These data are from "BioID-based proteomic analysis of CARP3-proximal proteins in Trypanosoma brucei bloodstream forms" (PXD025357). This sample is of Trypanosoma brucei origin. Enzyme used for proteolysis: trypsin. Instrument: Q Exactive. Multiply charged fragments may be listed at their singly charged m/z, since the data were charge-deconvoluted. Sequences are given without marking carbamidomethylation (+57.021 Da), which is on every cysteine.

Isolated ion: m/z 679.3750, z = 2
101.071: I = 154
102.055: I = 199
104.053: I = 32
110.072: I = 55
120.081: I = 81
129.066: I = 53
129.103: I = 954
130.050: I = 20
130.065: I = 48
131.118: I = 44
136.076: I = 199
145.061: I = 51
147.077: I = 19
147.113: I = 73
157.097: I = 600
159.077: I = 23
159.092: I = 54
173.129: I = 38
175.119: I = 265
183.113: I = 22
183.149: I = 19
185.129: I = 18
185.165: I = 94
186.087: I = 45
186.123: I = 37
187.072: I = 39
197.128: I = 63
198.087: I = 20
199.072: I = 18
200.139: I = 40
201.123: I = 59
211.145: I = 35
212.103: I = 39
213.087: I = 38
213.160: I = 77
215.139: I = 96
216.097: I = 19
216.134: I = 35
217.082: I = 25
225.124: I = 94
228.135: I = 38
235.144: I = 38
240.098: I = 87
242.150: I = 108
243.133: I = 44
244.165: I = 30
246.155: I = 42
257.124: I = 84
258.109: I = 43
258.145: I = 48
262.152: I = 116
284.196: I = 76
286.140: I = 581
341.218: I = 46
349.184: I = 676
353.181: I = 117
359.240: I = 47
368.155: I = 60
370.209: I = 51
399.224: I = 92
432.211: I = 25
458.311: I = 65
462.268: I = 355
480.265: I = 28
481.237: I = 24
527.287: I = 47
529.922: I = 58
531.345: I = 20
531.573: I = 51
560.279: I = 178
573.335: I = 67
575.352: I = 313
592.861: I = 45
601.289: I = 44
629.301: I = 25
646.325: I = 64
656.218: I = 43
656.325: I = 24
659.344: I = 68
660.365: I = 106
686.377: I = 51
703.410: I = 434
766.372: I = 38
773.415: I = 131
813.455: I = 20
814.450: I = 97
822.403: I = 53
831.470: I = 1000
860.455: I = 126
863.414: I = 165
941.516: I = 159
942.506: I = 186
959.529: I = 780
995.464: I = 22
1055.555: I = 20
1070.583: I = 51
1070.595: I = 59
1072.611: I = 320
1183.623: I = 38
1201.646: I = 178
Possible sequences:
1) GVELQQQLISSR - near certain, 99%
Mods: none | Molecular formula: C57H100N18O20 | Theoretical neutral mass: 1356.7361 Da | Share of listed intensity explained: 70% | Protein's organism: Trypanosoma brucei | Observed mass: 1356.735 Da | Order not fixed by the main ion series: G1-V2
Fragment ions: 101.071 immonium Q; 102.055 immonium E; 129.103 a2; 157.097 b2; 173.129 int(IS-28); 175.119 y1; 183.113 int(IS-18); 201.123 int(IS); 215.139 int(EL-28); 225.124 int(EL-18); 242.150 int(LQ); 243.133 int(EL); 257.124 int(QQ); 258.145 a3; 262.152 y2; 286.140 b3; 349.184 y3; 370.209 int(LQQ); 399.224 b4; 462.268 y4; 480.265 y8^2+; 527.287 b5; 575.352 y5; 703.410 y6; 766.372 b7-17; 813.455 y7-18; 814.450 y7-17; 831.470 y7; 941.516 y8-18; 942.506 y8-17; 959.529 y8; 1072.611 y9; 1183.623 b11; 1201.646 y10